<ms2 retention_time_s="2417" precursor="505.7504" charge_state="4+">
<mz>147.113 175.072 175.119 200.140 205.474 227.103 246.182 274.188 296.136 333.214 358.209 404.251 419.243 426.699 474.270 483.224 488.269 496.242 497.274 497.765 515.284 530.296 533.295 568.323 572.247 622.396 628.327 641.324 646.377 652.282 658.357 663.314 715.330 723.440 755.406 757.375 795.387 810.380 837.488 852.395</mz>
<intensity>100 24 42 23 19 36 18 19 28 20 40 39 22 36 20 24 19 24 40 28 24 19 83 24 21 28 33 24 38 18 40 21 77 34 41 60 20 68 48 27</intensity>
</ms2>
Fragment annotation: 147.113 y1 | 246.182 y2 | 333.214 y3 | 404.251 y4 | 515.284 y5-18 | 533.295 y5 | 646.377 y6 | 652.282 b12^2+
Best match: M(+15.99)KDQGPDKENSGAIEASVK
Confidence: 90%
Chemical formula: C82H138N24O33S | Calculated mass: 2018.9579 Da | Matched intensity: 25% | Species: Homo sapiens

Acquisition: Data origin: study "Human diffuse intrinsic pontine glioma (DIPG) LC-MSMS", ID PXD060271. The sample was obtained from Homo sapiens. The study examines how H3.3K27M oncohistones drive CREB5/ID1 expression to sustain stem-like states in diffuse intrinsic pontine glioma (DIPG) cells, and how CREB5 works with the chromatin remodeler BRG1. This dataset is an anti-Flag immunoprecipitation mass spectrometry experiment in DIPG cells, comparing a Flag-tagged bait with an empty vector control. Proteolysis: trypsin. The mass spectrometer used was Q Exactive HF, with HCD as the fragmentation method.